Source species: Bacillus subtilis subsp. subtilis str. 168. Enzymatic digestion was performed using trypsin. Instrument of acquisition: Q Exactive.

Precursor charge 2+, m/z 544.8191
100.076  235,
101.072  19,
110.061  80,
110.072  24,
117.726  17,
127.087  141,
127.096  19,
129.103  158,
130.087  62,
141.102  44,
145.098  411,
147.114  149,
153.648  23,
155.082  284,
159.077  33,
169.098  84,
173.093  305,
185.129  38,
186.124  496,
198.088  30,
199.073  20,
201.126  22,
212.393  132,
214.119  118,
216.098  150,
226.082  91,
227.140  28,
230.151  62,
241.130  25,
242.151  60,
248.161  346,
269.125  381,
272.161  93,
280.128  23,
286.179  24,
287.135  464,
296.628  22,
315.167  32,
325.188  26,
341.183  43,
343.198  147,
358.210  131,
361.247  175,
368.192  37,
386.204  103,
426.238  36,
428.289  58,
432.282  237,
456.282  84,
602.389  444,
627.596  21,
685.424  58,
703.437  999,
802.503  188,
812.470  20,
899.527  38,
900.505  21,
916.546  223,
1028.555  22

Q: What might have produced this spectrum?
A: ATNVTGIALTK
Certainty: 0.99

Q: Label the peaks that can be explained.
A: 147.114 (y1+) | 248.161 (y2+) | 361.247 (y3+) | 432.282 (y4+) | 602.389 (y6+) | 703.437 (y7+) | 802.503 (y8+) | 916.546 (y9+) | 173.093 (b2+) | 287.135 (b3+) | 386.204 (b4+) | 129.103 (y1-H2O+) | 130.087 (y1-NH3+) | 230.151 (y2-H2O+) | 685.424 (y7-H2O+) | 899.527 (y9-NH3+) | 155.082 (b2-H2O+) | 269.125 (b3-H2O+) | 368.192 (b4-H2O+) | 145.098 (a2+) | 358.210 (a4+) | 159.077 (internal TG) | 185.129 (internal IA) | 186.124 (internal NV-CO) | 198.088 (internal TN-H2O) | 201.126 (internal VT) | 214.119 (internal NV) | 216.098 (internal TN) | 242.151 (internal GIA) | 272.161 (internal TGI) | 286.179 (internal ALT) | 315.167 (internal TNV) | 343.198 (internal TGIA)